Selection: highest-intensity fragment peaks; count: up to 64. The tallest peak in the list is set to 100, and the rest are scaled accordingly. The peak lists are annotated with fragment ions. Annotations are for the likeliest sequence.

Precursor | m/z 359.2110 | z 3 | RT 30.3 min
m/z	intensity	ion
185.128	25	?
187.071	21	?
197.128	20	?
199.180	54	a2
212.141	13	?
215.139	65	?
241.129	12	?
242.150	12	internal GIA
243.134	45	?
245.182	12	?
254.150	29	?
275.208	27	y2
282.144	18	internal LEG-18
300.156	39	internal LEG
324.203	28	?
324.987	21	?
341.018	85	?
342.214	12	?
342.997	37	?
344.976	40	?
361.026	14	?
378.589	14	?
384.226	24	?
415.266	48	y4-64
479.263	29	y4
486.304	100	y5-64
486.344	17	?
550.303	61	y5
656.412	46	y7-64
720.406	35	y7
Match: ILEGIAGM[Oxidation]KK
Confidence: 90%
Mods: oxidation on M8; Chemical formula: C47H86N12O14S; Matched intensity: 47%; Backbone bonds with an ion: 4 of 9; Observed mass: 1074.611 Da

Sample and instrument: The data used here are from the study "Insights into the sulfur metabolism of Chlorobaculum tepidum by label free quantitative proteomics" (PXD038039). The sample comes from Chlorobaculum tepidum TLS. The sample: material: extracellular sulfur globules; time: 40 hours post incubation. The protein sample was treated with trypsin for digestion. The spectra were recorded with HCD fragmentation.